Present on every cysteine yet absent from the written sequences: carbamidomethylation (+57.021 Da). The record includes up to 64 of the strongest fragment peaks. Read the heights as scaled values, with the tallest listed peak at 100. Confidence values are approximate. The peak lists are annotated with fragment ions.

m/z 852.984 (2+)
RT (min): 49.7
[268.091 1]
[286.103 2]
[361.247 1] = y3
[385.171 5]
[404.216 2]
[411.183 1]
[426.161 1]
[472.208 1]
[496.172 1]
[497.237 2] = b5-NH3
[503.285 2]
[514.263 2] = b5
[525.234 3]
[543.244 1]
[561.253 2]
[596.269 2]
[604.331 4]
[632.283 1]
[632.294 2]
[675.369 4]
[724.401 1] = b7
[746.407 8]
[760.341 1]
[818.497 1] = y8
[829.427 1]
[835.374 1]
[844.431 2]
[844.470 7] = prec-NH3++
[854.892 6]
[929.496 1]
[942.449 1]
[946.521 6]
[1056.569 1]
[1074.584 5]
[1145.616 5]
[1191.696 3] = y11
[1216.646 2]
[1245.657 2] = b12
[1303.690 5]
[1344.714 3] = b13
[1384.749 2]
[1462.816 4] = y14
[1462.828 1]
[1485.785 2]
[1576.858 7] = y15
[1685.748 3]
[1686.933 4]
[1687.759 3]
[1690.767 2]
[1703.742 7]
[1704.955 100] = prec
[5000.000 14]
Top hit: KNPSSPLYTSLGVITK
ID confidence: probable, 90%
Share of listed intensity explained: 52%
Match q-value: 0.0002
Neutral mass: 1703.953 Da

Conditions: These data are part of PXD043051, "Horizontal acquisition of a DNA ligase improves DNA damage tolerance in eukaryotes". Source species: Adineta vaga. Recorded for this sample: material: whole animal soluble protein extract. Cleavage enzyme: trypsin. The mass spectrometer used for acquisition was timsTOF Pro.